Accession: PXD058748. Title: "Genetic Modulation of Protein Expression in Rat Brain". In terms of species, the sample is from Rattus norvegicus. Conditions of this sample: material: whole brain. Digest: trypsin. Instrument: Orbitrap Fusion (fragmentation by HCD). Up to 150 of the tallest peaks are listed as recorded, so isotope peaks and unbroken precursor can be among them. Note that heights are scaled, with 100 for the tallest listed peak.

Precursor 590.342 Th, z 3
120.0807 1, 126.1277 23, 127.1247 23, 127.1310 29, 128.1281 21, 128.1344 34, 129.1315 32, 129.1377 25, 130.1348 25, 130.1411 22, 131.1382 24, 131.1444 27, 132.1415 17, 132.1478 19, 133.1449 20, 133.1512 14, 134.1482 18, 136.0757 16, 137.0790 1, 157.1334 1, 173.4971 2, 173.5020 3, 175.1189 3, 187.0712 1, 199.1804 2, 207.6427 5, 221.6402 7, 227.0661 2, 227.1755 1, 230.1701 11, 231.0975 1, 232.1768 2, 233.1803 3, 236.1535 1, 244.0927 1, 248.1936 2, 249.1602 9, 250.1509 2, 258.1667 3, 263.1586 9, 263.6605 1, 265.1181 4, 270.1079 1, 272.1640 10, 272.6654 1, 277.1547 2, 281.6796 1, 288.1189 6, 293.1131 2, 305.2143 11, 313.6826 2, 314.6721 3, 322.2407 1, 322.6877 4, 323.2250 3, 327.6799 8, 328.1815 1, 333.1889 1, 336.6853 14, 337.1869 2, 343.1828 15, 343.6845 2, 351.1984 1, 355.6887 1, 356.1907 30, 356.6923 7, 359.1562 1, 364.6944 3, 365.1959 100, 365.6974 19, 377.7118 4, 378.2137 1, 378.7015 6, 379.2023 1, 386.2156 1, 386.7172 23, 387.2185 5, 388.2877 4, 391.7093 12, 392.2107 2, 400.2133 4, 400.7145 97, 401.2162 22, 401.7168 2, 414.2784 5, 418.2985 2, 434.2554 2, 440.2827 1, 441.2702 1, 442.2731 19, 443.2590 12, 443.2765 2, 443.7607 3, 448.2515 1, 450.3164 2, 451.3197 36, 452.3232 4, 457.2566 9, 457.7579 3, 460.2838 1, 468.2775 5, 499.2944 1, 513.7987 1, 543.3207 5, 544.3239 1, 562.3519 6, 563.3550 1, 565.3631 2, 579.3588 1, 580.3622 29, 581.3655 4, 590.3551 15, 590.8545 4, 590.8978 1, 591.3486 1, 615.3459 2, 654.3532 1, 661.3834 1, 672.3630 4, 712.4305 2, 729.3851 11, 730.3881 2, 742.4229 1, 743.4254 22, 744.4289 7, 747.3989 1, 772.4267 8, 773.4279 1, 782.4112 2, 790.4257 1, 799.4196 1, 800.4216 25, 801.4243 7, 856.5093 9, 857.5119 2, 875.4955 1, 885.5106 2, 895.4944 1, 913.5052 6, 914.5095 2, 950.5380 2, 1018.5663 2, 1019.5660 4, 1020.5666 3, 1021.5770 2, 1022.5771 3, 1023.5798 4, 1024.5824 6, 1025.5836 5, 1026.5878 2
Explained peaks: y1 451.3197, y2 580.3622, y3 743.4254, y4 856.5093, b1 442.2731, b1^2+ 221.6402, b2 543.3207, b2^2+ 272.1640, b3 672.3630, b3^2+ 336.6853, b4 729.3851, b4^2+ 365.1959, b5 800.4216, b5^2+ 400.7145, b6 913.5052, b6^2+ 457.2566, b7^2+ 513.7987, y2-18 562.3519, y2-18^2+ 281.6796, b2-18^2+ 263.1586, b3-18 654.3532, b3-18^2+ 327.6799, b4-18^2+ 356.1907, b5-18 782.4112, b5-18^2+ 391.7093, b6-18 895.4944, b6-18^2+ 448.2515, a1 414.2784, a5 772.4267, a6 885.5106, int. EG 187.0712, int. IL-28 199.1804, int. IL 227.1755, int. TE 231.0975, int. LY-28 249.1602, int. YE-28 265.1181, int. TEG-18 270.1079, int. LY 277.1547, int. TEG 288.1189, int. YE 293.1131, int. TEGA 359.1562, immonium Y 136.0757, tag ion 305.2143, tag reporter 126.1277, tag reporter 127.1247, tag reporter 127.1310, tag reporter 128.1281, tag reporter 128.1344, tag reporter 129.1315, tag reporter 129.1377, tag reporter 130.1348, tag reporter 130.1411, tag reporter 131.1382, tag reporter 131.1444, tag reporter 132.1415, tag reporter 132.1478, tag reporter 133.1449, tag reporter 133.1512, tag reporter 134.1482, immonium Y isotope 137.0790, b2-18^2+ isotope 263.6605, b2^2+ isotope 272.6654, b3-18^2+ isotope 328.1815, b3^2+ isotope 337.1869, b4-18^2+ isotope 356.6923, b4^2+ isotope 365.6974, b5-18^2+ isotope 392.2107, b5^2+ isotope 401.2162, b5^2+ 2nd isotope 401.7168, b1 isotope 443.2765, y1 isotope 452.3232, b6^2+ isotope 457.7579, b2 isotope 544.3239, y2-18 isotope 563.3550, y2 isotope 581.3655, b4 isotope 730.3881, y3 isotope 744.4289, a5 isotope 773.4279, b5 isotope 801.4243, y4 isotope 857.5119, b6 isotope 914.5095
Peptide: [+304.2071]-HTEGAILYEK[+304.2071]
Probability correct: 99%
Other candidates: -
PTMs: a TMTpro tag on the N-terminus and a TMTpro tag on K10
Elemental formula: C68[13C]14H131N15[15N]4O23
Theoretical neutral mass: 1768.0016 Da
Matched intensity: 82%
Backbone bonds with an ion: 9 of 9
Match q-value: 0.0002
Protein match: SH2 domain containing 3C (Predicted) (Sh2d3c, A6JU82)
Residues: 704-713
Protein's organism: Rattus norvegicus
Measured neutral mass: 1768.004 Da